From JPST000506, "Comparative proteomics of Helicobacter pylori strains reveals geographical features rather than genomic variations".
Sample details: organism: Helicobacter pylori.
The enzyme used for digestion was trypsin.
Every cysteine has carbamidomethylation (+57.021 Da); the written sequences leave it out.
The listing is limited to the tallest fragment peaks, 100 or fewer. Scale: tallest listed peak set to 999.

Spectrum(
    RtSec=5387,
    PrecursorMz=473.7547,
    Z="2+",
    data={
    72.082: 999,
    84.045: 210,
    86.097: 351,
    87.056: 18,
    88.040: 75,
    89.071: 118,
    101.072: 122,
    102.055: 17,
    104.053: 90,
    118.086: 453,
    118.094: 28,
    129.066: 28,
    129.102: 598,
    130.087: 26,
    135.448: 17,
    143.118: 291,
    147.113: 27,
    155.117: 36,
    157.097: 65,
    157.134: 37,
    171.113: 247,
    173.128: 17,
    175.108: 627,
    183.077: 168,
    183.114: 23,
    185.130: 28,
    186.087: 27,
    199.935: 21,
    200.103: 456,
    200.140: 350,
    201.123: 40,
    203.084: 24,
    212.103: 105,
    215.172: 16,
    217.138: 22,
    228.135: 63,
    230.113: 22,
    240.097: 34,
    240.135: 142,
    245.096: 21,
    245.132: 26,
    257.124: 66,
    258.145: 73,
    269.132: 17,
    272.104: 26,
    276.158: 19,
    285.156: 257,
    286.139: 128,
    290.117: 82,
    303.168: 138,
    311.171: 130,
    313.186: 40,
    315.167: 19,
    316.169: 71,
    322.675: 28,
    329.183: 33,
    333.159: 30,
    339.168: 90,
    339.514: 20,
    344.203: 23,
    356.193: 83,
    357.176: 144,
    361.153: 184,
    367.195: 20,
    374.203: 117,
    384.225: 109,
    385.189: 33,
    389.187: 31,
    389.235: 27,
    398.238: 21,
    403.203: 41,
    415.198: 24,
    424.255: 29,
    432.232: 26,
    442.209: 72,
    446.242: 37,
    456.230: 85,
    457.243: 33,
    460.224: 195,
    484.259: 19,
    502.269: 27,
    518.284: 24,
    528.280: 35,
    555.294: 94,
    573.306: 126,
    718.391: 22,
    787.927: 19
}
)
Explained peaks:
72.08	V immonium
84.05	Q-NH3 immonium
86.10	L/I immonium
101.07	Q immonium
104.05	M immonium
118.09	y1
143.12	a2
157.10	y2-H2O
157.13	int IA-CO
171.11	b2
175.11	y2
185.13	int IA
186.09	int QG
200.10	int AQ
203.08	int AM
212.10	int ASA-H2O
217.14	int MI-CO
230.11	int ASA
240.14	b3-H2O
245.13	int MI
257.12	int AQG
258.15	b3
272.10	int SAM-H2O
285.16	y3-H2O
286.14	y3-NH3
290.12	int SAM
303.17	y3
311.17	b4-H2O
313.19	int IAQ
316.17	int AMI
329.18	b4
356.19	y4-H2O
357.18	y4-NH3
361.15	int ASAM
374.20	y4
403.20	int SAMI
432.23	a5
442.21	b5-H2O
460.22	b5
555.29	b6-H2O
573.31	b6
Potential peptides: {"VASAMIAQGV": "near certain, 99%"}
Modifications: none
Chemical formula: C40H71N11O13S
Mass error: -0.5 ppm
Matched intensity: 71%
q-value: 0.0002
From protein: NADP-specific glutamate dehydrogenase (gdhA, P55990)
Position in protein: 439-448
Precursor neutral mass: 945.495 Da